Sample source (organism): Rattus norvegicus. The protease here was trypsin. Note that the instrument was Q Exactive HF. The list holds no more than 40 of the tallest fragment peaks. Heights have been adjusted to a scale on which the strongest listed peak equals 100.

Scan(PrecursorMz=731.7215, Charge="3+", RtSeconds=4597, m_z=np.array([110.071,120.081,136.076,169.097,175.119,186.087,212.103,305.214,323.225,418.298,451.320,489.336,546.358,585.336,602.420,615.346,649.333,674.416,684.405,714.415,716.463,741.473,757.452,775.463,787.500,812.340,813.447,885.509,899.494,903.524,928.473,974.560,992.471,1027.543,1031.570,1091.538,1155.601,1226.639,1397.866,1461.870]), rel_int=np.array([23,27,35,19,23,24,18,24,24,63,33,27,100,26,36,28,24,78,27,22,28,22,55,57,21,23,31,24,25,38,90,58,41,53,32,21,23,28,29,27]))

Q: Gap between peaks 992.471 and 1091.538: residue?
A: The match is valine (V): gap 99.067, residue mass 99.068.

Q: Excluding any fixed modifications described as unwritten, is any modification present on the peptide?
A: Yes, report a TMTpro tag on the N-terminus and oxidation on M15.

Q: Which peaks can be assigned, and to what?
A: 175.119: y1+ | 305.214: intact tag | 418.298: b1+ | 546.358: b2+ | 585.336: y5-CH4SO+ | 649.333: y5+ | 674.416: b3+ | 684.405: y6-CH4SO+ | 757.452: b4-H2O+ | 775.463: b4+ | 813.447: y7-CH4SO+ | 885.509: b5-H2O+ | 903.524: b5+ | 928.473: y8-CH4SO+ | 974.560: b6+ | 992.471: y8+ | 1027.543: y9-CH4SO+ | 1091.538: y9+ | 1155.601: y10-CH4SO+ | 1226.639: y11-CH4SO+

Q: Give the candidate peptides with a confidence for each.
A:
* (tmtpro)-LQQTQAQVDEVVDIM(ox)R | 99%

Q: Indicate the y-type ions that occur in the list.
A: y1, y5, y8 and y9.